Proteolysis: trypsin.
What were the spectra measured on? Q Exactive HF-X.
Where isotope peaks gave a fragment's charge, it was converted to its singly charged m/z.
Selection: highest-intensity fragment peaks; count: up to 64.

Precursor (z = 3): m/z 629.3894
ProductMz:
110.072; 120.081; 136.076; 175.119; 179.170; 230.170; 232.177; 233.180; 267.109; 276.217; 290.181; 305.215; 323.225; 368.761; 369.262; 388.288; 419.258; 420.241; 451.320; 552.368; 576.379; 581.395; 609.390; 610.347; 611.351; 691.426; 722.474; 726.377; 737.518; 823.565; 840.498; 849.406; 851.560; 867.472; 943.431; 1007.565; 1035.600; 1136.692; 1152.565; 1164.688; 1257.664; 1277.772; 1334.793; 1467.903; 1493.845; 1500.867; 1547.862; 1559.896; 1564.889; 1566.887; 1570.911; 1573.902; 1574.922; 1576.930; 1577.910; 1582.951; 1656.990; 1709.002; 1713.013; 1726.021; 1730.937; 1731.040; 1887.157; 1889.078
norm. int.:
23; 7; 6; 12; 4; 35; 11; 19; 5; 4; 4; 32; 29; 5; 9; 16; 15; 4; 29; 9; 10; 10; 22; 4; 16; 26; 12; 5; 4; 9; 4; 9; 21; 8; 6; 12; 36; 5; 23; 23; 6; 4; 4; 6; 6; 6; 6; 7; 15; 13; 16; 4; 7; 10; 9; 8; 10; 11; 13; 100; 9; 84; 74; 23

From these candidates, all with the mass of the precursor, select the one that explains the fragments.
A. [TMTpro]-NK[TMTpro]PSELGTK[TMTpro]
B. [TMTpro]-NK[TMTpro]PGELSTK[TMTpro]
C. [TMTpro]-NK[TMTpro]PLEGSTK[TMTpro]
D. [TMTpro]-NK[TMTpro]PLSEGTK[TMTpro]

Candidate A, [TMTpro]-NK[TMTpro]PSELGTK[TMTpro]. Matches (b and y ions) = 11 for A, 7 for B, 7 for C and 9 for D.

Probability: 0.99
Annotated peaks:
305.215	cleaved tag
419.258	b1
451.320	y1
552.368	y2
609.390	y3
722.474	y4
823.565	a2
851.560	b2
1035.600	y7
1136.692	a5
1164.688	b5
1277.772	b6
1334.793	b7
1467.903	y8